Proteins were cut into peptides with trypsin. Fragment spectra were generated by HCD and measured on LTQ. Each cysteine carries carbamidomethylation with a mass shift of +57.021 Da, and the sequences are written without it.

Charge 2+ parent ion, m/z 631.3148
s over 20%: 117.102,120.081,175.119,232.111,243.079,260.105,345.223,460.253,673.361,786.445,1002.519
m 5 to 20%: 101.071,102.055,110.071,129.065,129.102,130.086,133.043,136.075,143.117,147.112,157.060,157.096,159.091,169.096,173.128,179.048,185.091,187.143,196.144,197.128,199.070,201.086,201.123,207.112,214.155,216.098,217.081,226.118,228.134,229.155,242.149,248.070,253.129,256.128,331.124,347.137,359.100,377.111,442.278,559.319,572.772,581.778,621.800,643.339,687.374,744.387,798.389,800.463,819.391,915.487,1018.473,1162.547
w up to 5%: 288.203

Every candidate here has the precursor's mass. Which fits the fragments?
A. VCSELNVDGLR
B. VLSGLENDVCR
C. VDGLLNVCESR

A
b and y ions matched to peaks: 13 for A, 3 for B and 3 for C.

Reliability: 99%
Labelled peaks:
| m/z | ion |
|---|---|
| 102.055 | Imm-E |
| 133.043 | Imm-C(cam) |
| 175.119 | y1 |
| 199.070 | int(SE-H2O) |
| 217.081 | int(SE) |
| 228.134 | int(LN) |
| 232.111 | a2 |
| 248.070 | int(CS) |
| 260.105 | b2 |
| 288.203 | y2 |
| 345.223 | y3 |
| 347.137 | b3 |
| 359.100 | int(CSE-H2O) |
| 377.111 | int(CSE) |
| 460.253 | y4 |
| 559.319 | y5 |
| 572.772 | y10-H2O^2 |
| 581.778 | y10^2 |
| 673.361 | y6 |
| 786.445 | y7 |
| 915.487 | y8 |
| 1002.519 | y9 |
| 1162.547 | y10 |